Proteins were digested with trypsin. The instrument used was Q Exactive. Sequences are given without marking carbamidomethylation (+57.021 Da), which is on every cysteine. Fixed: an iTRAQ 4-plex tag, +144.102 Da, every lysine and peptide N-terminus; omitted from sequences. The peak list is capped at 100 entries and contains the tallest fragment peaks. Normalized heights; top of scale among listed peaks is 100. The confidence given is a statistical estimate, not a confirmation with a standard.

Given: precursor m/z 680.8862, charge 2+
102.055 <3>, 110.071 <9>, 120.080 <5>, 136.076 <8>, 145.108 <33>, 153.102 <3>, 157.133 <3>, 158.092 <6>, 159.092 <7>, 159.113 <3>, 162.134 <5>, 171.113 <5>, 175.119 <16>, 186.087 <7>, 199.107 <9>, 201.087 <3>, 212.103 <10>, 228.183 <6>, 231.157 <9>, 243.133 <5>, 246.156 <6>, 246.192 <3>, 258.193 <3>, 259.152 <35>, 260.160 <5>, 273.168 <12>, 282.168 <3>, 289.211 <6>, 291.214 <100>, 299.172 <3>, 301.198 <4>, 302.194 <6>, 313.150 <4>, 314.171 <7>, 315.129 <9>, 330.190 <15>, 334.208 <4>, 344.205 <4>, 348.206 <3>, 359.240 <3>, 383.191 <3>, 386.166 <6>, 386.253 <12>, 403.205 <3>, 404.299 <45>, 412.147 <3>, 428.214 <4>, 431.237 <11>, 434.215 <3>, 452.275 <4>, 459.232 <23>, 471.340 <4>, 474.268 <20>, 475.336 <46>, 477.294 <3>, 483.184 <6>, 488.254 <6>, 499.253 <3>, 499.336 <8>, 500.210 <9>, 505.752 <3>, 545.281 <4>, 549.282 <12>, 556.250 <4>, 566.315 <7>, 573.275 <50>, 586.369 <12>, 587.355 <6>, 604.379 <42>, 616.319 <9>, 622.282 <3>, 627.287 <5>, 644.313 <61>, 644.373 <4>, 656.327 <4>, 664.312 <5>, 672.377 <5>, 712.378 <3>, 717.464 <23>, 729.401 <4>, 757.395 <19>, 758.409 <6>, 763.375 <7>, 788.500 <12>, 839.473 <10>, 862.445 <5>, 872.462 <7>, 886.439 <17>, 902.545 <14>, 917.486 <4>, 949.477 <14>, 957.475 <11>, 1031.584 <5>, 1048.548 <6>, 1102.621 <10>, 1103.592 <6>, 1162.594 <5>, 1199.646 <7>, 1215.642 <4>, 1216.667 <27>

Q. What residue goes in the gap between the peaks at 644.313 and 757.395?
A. Observed difference: 113.082. Matching residue: leucine or isoleucine (L/I). Residue mass: 113.084.

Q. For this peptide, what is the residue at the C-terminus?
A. Lysine (K).

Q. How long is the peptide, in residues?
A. 10 residues long.

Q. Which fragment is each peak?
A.
102.055,imm E
145.108,cleaved tag
158.092,int. NA-CO
186.087,int. NA
201.087,int. AE
231.157,a1
243.133,int. IE
259.152,b1
291.214,y1
299.172,int. NAI
302.194,a2
314.171,int. AIE
315.129,int. AEN
330.190,b2
386.166,int. AENA
404.299,y2
428.214,int. ENAI
431.237,a3
459.232,b3
475.336,y3
545.281,a4
556.250,b4-NH3
573.275,b4
586.369,y4-H2O
587.355,y4-NH3
604.379,y4
616.319,a5
627.287,b5-NH3
644.313,b5
672.377,precursor-NH3^2
717.464,y5
729.401,a6
757.395,b6
788.500,y6
886.439,b7
902.545,y7
957.475,b8
1031.584,y8
1102.621,y9

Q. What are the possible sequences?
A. NAENAIEALK (high, 99%)

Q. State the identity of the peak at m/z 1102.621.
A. That peak, m/z 1102.621, is y9: the last 9 residues (AENAIEALK), charge 1+.